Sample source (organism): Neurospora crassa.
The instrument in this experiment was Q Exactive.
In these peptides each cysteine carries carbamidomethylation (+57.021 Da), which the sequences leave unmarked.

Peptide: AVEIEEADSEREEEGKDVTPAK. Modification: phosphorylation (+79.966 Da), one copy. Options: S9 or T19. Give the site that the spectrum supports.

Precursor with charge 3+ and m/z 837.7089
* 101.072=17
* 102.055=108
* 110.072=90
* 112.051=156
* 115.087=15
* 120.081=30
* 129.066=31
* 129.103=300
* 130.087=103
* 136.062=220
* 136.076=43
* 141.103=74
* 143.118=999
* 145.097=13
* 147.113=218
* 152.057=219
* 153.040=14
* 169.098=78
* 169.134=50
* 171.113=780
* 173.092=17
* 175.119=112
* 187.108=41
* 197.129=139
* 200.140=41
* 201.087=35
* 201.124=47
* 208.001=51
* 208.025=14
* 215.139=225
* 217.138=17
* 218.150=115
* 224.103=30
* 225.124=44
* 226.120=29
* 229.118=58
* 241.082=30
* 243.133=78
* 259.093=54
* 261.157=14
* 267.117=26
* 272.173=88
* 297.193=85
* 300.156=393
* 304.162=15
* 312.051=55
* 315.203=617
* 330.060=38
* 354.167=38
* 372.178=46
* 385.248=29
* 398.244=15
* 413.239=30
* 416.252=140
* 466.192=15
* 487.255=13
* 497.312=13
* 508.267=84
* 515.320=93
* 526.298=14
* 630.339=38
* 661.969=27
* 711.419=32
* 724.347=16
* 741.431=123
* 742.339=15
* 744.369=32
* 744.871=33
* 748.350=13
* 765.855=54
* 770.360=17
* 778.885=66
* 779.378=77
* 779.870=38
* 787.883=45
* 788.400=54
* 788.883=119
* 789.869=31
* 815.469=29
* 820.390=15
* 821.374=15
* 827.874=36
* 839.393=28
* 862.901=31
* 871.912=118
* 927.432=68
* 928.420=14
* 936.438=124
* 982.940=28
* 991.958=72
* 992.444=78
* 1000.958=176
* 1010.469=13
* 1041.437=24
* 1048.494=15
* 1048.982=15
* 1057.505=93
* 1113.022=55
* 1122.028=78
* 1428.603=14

The ions y4 at 416.252, y5 at 515.320 and y6 at 630.339 fit S9 and not T19. S9 carries the modification: AVEIEEADS[+79.9663]EREEEGKDVTPAK.

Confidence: 99%
Fragment annotation:
  102.055 immonium E
  129.103 y1-H2O
  130.087 y1-NH3
  141.103 int PA-CO
  143.118 a2
  147.113 y1
  169.098 int PA
  171.113 b2
  173.092 int EA-CO
  200.140 y2-H2O
  201.087 int EA
  201.124 y2-NH3
  215.139 int EI-CO
  218.150 y2
  225.124 int EI-H2O
  229.118 int VE
  241.082 int EE-H2O
  243.133 int EI
  259.093 int EE
  297.193 y3-H2O
  300.156 b3
  315.203 y3
  354.167 int EIE-H2O
  372.178 int EIE
  385.248 a4
  398.244 y4-H2O
  413.239 b4
  416.252 y4
  497.312 y5-H2O
  515.320 y5
  630.339 y6
  724.347 b7-H2O
  744.369 y13++
  744.871 y13++ 13C
  778.885 y14-H3PO4++
  779.378 y14-H3PO4++ 13C
  779.870 y14-H3PO4++ 13C2
  815.469 y8
  827.874 y14++
  871.912 y16-H3PO4++
  936.438 y17-H3PO4++
  1000.958 y18-H3PO4++
  1041.437 y18-NH3++
  1057.505 y19-H3PO4++
  1122.028 y20-H3PO4++